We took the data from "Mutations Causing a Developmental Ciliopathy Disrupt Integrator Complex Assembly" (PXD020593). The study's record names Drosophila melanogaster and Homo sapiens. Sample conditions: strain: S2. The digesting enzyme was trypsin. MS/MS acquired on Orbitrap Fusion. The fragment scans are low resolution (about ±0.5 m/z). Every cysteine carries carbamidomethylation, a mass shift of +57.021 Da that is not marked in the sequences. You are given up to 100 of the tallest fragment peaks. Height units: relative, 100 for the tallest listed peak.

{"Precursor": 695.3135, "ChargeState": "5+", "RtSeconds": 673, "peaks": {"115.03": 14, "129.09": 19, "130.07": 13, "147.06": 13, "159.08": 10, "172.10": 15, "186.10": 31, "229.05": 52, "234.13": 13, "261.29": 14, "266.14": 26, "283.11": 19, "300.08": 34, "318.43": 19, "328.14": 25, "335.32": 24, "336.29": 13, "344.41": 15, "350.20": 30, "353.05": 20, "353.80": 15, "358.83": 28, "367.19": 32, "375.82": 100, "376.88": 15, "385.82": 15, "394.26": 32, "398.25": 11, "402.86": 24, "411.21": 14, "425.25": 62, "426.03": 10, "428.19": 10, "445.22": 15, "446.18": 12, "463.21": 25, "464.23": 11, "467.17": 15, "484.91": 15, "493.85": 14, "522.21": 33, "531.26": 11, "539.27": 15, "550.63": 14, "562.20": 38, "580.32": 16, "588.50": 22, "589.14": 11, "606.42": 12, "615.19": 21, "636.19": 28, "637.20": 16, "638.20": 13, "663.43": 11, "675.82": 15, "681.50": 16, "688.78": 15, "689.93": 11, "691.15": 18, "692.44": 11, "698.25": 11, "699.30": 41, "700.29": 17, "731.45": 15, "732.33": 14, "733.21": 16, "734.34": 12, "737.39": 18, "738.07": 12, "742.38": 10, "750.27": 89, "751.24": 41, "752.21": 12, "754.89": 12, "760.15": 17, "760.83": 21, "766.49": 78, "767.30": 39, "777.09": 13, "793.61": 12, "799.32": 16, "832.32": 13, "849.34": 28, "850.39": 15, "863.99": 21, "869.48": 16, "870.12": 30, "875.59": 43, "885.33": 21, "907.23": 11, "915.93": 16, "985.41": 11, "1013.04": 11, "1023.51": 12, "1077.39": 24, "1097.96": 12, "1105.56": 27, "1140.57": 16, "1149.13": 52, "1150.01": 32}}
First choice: HQQQNNVGGNVSGGAGHSNGNNDENTWHVQTSK (confidence 0.99)
Monoisotopic mass: 3471.5285 Da
Mass error: +0.8 ppm
Cleavages seen: 18 of 32
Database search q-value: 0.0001
Assignments: 147.06 y(1) +K, 234.13 y(2) +S, 463.21 y(4) +QT, 562.20 y(5) +V, 699.30 y(6) +H, 350.20 y(6)++, 885.33 y(7) +W, 493.85 y(8)++ +T, 915.93 y(16)++, 1013.04 y(18)++ +GH, 1105.56 y(21)++ +GGA, 1149.13 y(22)++ +S, 766.49 y(22)+++, 875.59 y(26)+++, 266.14 b(2) +HQ, 394.26 b(3) +Q, 522.21 b(4) +Q, 636.19 b(5) +N, 750.27 b(6) +N, 375.82 b(6)++, 849.34 b(7) +V, 425.25 b(7)++, 1077.39 b(10) +GGN, 539.27 b(10)++, 129.09 y(1)-H2O, 445.22 y(4)-H2O, 733.21 b(6)-NH3, 832.32 b(7)-NH3, 159.08 imm W, 464.23 y(4) isotope, 700.29 y(6) isotope, 751.24 b(6) isotope, 850.39 b(7) isotope